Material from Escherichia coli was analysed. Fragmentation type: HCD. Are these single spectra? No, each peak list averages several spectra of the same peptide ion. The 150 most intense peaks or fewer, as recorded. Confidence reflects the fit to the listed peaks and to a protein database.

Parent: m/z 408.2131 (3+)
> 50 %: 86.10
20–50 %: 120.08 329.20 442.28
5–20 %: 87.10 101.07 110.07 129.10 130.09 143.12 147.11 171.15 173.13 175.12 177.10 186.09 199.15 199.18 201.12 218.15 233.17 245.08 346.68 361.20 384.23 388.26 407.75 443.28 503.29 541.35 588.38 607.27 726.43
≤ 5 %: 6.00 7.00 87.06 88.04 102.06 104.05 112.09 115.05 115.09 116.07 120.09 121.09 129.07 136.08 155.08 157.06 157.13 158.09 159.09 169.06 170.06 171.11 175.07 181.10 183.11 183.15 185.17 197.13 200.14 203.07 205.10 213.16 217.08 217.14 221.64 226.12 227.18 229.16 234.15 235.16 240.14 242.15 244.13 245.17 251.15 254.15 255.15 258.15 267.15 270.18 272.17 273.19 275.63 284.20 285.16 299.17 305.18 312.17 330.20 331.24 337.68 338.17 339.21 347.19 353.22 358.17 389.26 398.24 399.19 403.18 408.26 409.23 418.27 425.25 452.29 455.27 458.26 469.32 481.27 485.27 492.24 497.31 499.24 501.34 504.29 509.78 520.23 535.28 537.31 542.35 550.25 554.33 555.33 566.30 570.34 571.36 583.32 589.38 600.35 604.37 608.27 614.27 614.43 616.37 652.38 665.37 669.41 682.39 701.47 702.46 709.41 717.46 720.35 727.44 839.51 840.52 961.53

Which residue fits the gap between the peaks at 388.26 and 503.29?
Subtraction gives 115.03, which matches the residue mass of aspartate (D) (115.03).

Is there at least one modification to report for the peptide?
No, none.

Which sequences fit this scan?
GFRMDLDGLAK
Estimated confidence: near certain

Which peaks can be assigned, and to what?
- Imm-L/I, 86.10
- Imm-L/I isotope, 87.10
- Imm-D, 88.04
- Imm-M, 104.05
- Imm-R-NH3, 112.09
- Imm-F, 120.08
- Imm-F isotope, 121.09
- y1-H2O, 129.10
- y1-NH3, 130.09
- y1, 147.11
- a2, 177.10
- b3++, 181.10
- y2-H2O, 200.14
- y2-NH3, 201.12
- b2, 205.10
- y2, 218.15
- int(GLA), 242.15
- y3, 331.24
- b3, 361.20
- y4, 388.26
- y4 isotope, 389.26
- int(RMD), 403.18
- y5-H2O, 485.27
- b4, 492.24
- y5, 503.29
- y5 isotope, 504.29
- y9++, 509.78
- int(FRMD), 550.25
- b5, 607.27
- b5 isotope, 608.27
- y6, 616.37
- b6, 720.35

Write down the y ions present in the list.
y1, y2, y3, y4, y5, y6 and y9.